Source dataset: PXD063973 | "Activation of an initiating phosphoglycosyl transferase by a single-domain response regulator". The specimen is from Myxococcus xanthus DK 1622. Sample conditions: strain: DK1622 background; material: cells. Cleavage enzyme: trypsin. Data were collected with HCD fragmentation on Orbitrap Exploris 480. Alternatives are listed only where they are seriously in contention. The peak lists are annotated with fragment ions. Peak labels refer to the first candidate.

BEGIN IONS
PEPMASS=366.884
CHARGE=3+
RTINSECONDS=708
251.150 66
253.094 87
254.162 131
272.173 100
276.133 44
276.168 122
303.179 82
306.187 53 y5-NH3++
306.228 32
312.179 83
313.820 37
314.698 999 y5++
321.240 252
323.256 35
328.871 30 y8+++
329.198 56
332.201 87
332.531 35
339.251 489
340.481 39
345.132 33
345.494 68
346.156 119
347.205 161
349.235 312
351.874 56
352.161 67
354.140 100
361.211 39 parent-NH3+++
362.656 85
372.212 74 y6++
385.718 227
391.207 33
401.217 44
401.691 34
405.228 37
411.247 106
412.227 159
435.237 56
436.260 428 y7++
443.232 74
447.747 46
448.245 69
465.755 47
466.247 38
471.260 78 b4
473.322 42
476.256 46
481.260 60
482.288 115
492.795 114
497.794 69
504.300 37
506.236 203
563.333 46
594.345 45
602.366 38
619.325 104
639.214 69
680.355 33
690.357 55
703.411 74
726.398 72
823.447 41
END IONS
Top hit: NIKDPLSRR - 0.98
PTMs: none
Formula: C46H83N17O14
Bond coverage: 4 of 8
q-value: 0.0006
Source protein: Citrate synthase (gltA, Q1D6L0)
Position in protein: 154-162
Probable co-eluting peptide: RYADLAVHR (3+), giving 312.179 y2; 391.207 b3; 411.247 y3; 506.236 b4; 690.357 b6